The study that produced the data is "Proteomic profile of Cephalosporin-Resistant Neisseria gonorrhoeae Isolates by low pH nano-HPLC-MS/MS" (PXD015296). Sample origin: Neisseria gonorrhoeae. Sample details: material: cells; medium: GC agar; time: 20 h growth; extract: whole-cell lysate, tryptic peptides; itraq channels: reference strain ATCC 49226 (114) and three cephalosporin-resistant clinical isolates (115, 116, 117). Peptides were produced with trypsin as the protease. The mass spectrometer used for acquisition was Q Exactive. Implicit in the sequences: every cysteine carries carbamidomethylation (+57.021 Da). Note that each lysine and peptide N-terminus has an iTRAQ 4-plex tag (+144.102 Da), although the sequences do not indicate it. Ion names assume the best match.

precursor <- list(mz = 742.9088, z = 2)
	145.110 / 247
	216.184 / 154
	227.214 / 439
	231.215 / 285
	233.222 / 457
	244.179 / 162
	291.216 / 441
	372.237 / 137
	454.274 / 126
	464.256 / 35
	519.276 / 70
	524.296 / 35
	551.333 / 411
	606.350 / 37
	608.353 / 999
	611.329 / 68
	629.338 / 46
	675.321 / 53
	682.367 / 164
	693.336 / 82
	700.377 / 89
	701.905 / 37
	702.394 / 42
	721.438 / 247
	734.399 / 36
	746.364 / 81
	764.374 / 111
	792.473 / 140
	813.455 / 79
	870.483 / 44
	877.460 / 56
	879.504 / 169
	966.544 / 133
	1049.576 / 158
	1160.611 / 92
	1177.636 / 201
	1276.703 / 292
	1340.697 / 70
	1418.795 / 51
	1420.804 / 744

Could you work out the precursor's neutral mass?
1483.803 Da, from (m/z − 1.00728) × 2.

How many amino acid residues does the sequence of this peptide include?
Its length is 11 residues.

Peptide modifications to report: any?
Yes, the peptide is modified: oxidation on M3.

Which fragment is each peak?
291.216: y1+, 454.274: y2+, 551.333: y3+, 608.353: y4+, 721.438: y5+, 792.473: y6+, 879.504: y7+, 966.544: y8+, 244.179: b1+, 372.237: b2+, 519.276: b3+, 693.336: b5+, 764.374: b6+, 877.460: b7+, 1049.576: y9-CH4SO+, 1177.636: y10-CH4SO+, 629.338: b5-CH4SO+, 675.321: b5-H2O+, 700.377: b6-CH4SO+, 746.364: b6-H2O+, 813.455: b7-CH4SO+, 870.483: b8-CH4SO+, 216.184: a1+, 734.399: p-NH3++, 145.110: intact tag

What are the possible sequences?
VQM[Oxidation]SSAIGPYK
Confidence: probable, 90%
Other possibilities: none found

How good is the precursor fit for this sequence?
With a calculated m/z of 742.9047, the error comes to +5.5 ppm.

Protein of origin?
Glutamate dehydrogenase (gdhA_1, A0AB74EEY7), residues 79 to 89; the same sequence is also encoded elsewhere (other genes: 2).

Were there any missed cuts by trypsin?
Zero.

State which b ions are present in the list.
b1, b2, b3, b5, b6 and b7.